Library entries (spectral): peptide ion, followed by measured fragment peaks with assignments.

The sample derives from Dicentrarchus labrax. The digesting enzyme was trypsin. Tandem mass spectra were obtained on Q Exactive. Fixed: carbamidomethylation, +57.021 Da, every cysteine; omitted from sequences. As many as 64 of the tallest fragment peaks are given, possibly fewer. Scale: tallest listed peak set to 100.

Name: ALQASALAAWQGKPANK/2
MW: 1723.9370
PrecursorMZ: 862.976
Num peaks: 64
129.102 13 y1-H2O
147.113 5 y1
157.134 33 a2
159.091 9 immonium W
172.108 6 internal QA-CO
185.128 26 b2
200.103 15 internal QA
212.103 10
242.150 11 internal LQ
261.156 16 y2
283.140 12 internal PAN
301.151 7
313.187 46 b3
314.181 9 y3-H2O
315.145 13 internal WQ
323.135 5
325.187 15
340.162 6
341.145 7
341.182 9
343.198 13 internal ASAL
384.224 21 b4
386.182 6 internal AWQ
396.224 14
411.234 6 y4-H2O
412.218 6 y4-NH3
414.234 18
426.234 7
429.246 100 y4
453.246 15 b5-H2O
454.225 8 b5-NH3
471.256 11 b5
485.272 6
500.261 7 internal WQGK
524.283 31 b6-H2O
525.268 10 b6-NH3
527.321 6
542.293 20 b6
557.341 8 y5
595.322 6
596.307 7
613.330 7
614.363 34 y6
637.367 9 b7-H2O
642.334 6
655.376 14 b7
724.411 6
725.393 13 y7-NH3
726.412 15 b8
742.420 14 y7
755.421 6
761.908 6 y15-H2O++
762.404 7 y15-NH3++
771.413 6
797.450 13 b9
928.500 46 y8
983.524 6 b10
999.537 60 y9
1053.549 7 y10-NH3
1070.574 71 y10
1183.658 41 y11
1254.695 27 y12
1341.729 33 y13
1412.762 24 y14
Certainty: confident, 99%

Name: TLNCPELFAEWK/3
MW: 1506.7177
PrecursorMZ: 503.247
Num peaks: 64
104.053 5
110.072 26
115.051 9
116.017 5
120.081 100 immonium F
129.102 24 y1-H2O
130.065 13
130.086 16 y1-NH3
132.077 27
133.043 5 immonium C(cam)
133.086 13
136.076 9
147.113 30 y1
157.061 5
157.134 4
159.076 11
159.092 30 immonium W
167.055 6
170.060 5
171.077 6
173.128 5
175.119 5
177.112 6
187.071 5
187.144 35 a2
191.118 8 internal FA-CO
199.108 8 internal PE-CO
199.180 5
201.123 5
215.139 17 b2
219.080 4
219.113 14 internal FA
227.103 15 internal PE
227.176 5
233.165 12 internal LF-CO
247.086 8 internal NC-CO
260.197 6
261.160 5 internal LF
275.080 12 internal NC
288.170 7
298.155 7
299.062 17
300.154 5
315.180 5 y2-H2O
316.165 7 y2-NH3
329.182 10 b3
333.192 59 y2
340.186 9 internal PEL
346.208 15
348.155 13 internal FAE
387.133 12 internal CPE
415.038 5
416.159 5
444.222 16 y3-H2O
462.235 6 y3
472.186 5 b4-NH3
476.274 7
489.213 28 b4
533.272 32 y4
534.234 8 internal FAEW
557.376 5
680.340 41 y5
715.305 9 b6
793.422 16 y6
Certainty: confident, 99%

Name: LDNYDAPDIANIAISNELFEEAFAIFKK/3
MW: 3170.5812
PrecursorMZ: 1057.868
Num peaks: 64
228.134 11 internal NI
229.118 50 b2
230.077 26 internal DN
250.119 37 internal NY-CO
275.209 11 y2
276.170 24 internal FK
278.114 28 internal NY
279.098 11 internal YD
298.176 16
299.171 26 internal IAN
300.156 15 internal DIA
326.171 34 internal PDI
343.161 71 b3
348.119 14
370.209 18 internal ANIA
376.115 16
393.140 33 internal DNY
397.209 36 internal APDI
419.157 10
422.276 36 y3
443.192 16
461.202 19
464.177 12 internal NYDA
466.230 12
478.230 25 a4
491.141 14
494.225 27
506.226 16 b4
508.168 12 internal DNYD
511.251 34 internal PDIAN
535.362 13 y4
558.218 19
562.179 16
579.204 14
582.288 15
606.399 28 y5
607.310 12
621.252 18 b5
624.336 38 internal PDIANI
647.266 13
675.262 25 b6-NH3
678.346 20
692.287 22 b6
695.371 41
697.316 11
753.465 16 y6
808.457 18
824.502 27 y7
953.544 22 y8
1082.586 19 y9
1229.661 50 y10
1240.651 32 y22++
1342.736 26 y11
1471.785 16 y12
1495.667 16
1585.831 25 y13
1655.848 10 y14-NH3
1672.861 100 y14
1785.943 45 y15
1856.976 75 y16
1859.967 14
1970.074 19 y17
2084.114 13 y18
2155.134 13 y19
Certainty: confident, 99%

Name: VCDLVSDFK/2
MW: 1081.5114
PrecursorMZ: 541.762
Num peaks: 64
84.045 18
84.081 28 immonium K-NH3
86.097 100 immonium L/I
87.453 5
88.040 8 immonium D
101.071 5
102.055 6
104.053 11
110.072 14
110.682 5
117.102 64
120.081 92 immonium F
129.066 5
129.102 45 y1-H2O
130.065 5
130.086 14 y1-NH3
133.043 11 immonium C(cam)
133.061 6
136.076 13
143.118 14
147.113 33 y1
157.134 14
175.119 10
185.055 7
185.128 8
191.117 10
196.774 5
199.180 7
201.124 6 internal DL-CO
217.137 6
219.112 7
226.053 8
229.118 10 internal DL
230.059 5
231.150 5
231.889 5
232.112 15 a2
243.080 20
260.106 20 b2
260.196 5
275.209 5
276.065 15 internal CD
276.169 6 y2-H2O
284.124 6
290.721 5
294.181 61 y2
328.186 9 internal DLV
361.152 5
372.121 6
375.133 32 b3
389.148 27 internal CDL
409.208 9 y3
442.733 8
460.219 7 a4
473.272 5
473.710 5
474.199 5
488.218 5 b4
496.238 37 y4
595.308 25 y5
664.510 6
708.391 14 y6
823.416 30 y7
983.449 14 y8
Certainty: confident, 99%

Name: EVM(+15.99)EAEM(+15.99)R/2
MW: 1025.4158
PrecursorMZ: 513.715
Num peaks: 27
72.082 27 immonium V
84.045 21 immonium E-H2O
92.482 55
112.714 26
152.867 21
183.113 46
201.124 100 a2
211.108 33 b2-H2O
258.157 42 y2-CH4SO
285.382 27
322.155 63 y2
349.651 28
358.143 91 b3-H2O
367.661 50 y6-CH4SO++
370.759 30
381.649 30
399.659 28 y6++
429.160 24
451.197 47 y3
458.235 45 y4-CH4SO
499.921 23
522.233 66 y4
587.278 55 y5-CH4SO
651.278 58 y5
734.316 26 y6-CH4SO
799.312 37
1059.284 26
Certainty: confident, 99%